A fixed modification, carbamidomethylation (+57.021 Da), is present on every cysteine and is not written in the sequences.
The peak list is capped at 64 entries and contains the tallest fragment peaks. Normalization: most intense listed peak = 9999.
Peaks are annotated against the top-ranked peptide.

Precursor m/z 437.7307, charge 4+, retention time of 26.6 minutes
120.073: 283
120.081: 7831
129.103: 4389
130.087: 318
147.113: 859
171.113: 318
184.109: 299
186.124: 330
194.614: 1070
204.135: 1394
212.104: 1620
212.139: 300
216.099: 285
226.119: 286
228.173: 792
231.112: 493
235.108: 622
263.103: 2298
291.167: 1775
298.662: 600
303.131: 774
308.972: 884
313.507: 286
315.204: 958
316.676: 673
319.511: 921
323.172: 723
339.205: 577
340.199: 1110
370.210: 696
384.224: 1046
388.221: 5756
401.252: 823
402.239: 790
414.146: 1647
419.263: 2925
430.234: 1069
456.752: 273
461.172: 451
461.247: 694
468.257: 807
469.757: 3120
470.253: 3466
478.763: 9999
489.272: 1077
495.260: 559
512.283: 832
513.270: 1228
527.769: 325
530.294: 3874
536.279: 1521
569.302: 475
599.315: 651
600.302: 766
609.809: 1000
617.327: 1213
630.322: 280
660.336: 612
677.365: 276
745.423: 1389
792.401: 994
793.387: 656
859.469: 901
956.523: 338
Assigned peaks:
147.113,y1+ +K
204.135,y2+ +G
291.167,y3+ +S
388.221,y4+ +P
194.614,y4++
489.272,y5+ +T
617.327,y6+ +Q
745.423,y7+ +K
859.469,y8+ +N
430.234,y8++
956.523,y9+ +P
478.763,y9++
319.511,y9+++
536.279,y10++ +D
609.809,y11++ +F
228.173,b2+ +KV
315.204,b3+ +S
402.239,b4+ +S
530.294,b5+ +Q
677.365,b6+ +F
792.401,b7+ +D
630.322,b11++
129.103,y1-H2O+
130.087,y1-NH3+
186.124,y2-H2O+
370.210,y4-H2O+
599.315,y6-H2O+
600.302,y6-NH3+
469.757,y9-H2O++
470.253,y9-NH3++
527.769,y10-NH3++
384.224,b4-H2O+
512.283,b5-H2O+
513.270,b5-NH3+
660.336,b6-NH3+
184.109,int(PN-CO)
212.104,int(PN)
216.099,int(SQ)
235.108,int(FD-CO)
263.103,int(FD)
303.131,int(SSQ)
340.199,int(PNK)
468.257,int(PNKQ)
569.302,int(PNKQT)
120.081,imm(F)
Possible identities:
1) KVSSQFDPNKQTPSGK: almost certain, 99%
Modified residues: none
Molecular formula: C75H122N22O26
Theoretical neutral mass: 1746.8901 Da
Share of listed intensity explained: 84%

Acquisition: The sample was taken from Homo sapiens. The fragmentation method was HCD.